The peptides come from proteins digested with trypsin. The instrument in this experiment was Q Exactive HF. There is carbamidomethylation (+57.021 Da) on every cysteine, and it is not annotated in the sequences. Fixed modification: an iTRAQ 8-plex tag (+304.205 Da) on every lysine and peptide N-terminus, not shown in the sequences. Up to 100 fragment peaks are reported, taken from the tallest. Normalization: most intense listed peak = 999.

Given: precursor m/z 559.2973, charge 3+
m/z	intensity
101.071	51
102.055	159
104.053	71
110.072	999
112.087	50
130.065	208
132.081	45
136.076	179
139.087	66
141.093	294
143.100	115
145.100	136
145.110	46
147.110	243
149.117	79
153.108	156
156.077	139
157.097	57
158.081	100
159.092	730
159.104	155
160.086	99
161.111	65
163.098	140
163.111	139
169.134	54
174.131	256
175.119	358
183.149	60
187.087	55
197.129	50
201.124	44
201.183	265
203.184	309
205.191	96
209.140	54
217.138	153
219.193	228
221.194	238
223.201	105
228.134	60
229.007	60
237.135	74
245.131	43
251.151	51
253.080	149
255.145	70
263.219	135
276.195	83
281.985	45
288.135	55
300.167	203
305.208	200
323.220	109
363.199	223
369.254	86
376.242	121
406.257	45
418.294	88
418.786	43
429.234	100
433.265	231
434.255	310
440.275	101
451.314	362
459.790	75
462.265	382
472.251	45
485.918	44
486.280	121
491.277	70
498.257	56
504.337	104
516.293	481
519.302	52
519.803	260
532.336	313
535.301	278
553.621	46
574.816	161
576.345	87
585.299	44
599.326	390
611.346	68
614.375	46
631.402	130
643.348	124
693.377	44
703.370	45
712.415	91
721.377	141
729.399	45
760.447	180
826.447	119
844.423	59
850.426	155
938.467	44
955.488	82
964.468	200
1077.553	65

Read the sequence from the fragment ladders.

For precursor m/z 559.2973 and charge 3+: neutral mass 1674.870 Da.

The y series goes from the C-terminus, and its starting value is water plus a proton (19.018):
y1 175.119: +156.101 = R
y3 363.199: +188.080 = possibly G + M, or S + T (order not shown)
y4 462.265: +99.066 = V
y5 599.326: +137.061 = H
y6 712.415: +113.089 = L/I
y7 826.447: +114.032 = N
y8 955.488: +129.041 = E
MH+ - last y ion: 720.39 = residues left unassigned

Beginning at a proton (1.007), read the b ions from the N-terminus:
b1 434.255: +433.248 = E with the terminal +304.21
b2 535.301: +101.046 = T
b3 721.377: +186.076 = W
b4 850.426: +129.049 = E
b5 964.468: +114.042 = N
b6 1077.553: +113.085 = L/I

The steps fix ETWENLHV[188.080]R, where a mass stands for residues that they leave open. Any L could be I.

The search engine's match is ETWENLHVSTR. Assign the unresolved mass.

ST weighs 188.080, for the gap of 188.080.
Its calculated mass is 1674.863 Da, and the precursor gives 1674.870.

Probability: 99%
Peak annotations:
- E immonium, 102.055
- H immonium, 110.072
- R-NH3 immonium, 112.087
- W immonium, 159.092
- y1, 175.119
- y5(2+), 300.167
- y3, 363.199
- a1, 406.257
- b1, 434.255
- y4, 462.265
- b2, 535.301
- precursor-NH3(3+), 553.621
- y5, 599.326
- b3-H2O, 703.370
- y6, 712.415
- b3, 721.377
- y7, 826.447
- b4, 850.426
- y8-NH3, 938.467
- y8, 955.488
- b5, 964.468
- b6, 1077.553